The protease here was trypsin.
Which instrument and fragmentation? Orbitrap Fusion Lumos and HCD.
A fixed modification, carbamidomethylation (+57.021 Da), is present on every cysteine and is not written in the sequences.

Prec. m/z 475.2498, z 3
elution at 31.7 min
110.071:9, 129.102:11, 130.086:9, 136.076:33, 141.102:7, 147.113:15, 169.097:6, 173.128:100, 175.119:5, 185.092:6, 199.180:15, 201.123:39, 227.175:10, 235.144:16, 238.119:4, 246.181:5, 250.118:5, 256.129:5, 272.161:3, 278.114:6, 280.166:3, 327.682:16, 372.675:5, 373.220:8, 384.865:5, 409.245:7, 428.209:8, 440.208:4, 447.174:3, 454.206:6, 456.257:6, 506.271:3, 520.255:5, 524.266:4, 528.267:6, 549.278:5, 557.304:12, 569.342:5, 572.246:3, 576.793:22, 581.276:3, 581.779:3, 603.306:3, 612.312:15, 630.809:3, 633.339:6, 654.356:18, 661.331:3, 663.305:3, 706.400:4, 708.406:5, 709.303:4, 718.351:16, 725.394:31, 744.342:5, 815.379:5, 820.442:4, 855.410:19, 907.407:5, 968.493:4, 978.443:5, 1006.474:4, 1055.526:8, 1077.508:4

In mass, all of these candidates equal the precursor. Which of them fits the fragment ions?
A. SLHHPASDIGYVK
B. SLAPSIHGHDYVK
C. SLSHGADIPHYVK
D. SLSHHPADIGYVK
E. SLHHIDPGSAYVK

B.

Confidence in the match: confident, 99%
Fragment assignments: 173.128 [a2] | 201.123 [b2] | 136.076 [imm(Y)] | 576.793 [y10^2+] | 855.410 [y7] | 718.351 [y6] | 147.113 [y1] | 612.312 [y11^2+] | 129.102 [y1-H2O] | 110.071 [imm(H)] | 130.086 [y1-NH3] | 428.209 [y7^2+] | 1055.526 [y9] | 141.102 [int AP-CO] | 409.245 [y3] | 185.092 [int PS] | 528.267 [y9^2+] | 169.097 [int AP] | 384.865 [y10^3+] | 256.129 [int APS] | 246.181 [y2] | 238.119 [int APS-H2O] | 524.266 [y4] | 968.493 [y8] | 661.331 [y5] | 447.174 [int HGHD] | 272.161 [b3] | 603.306 [y11-H2O^2+]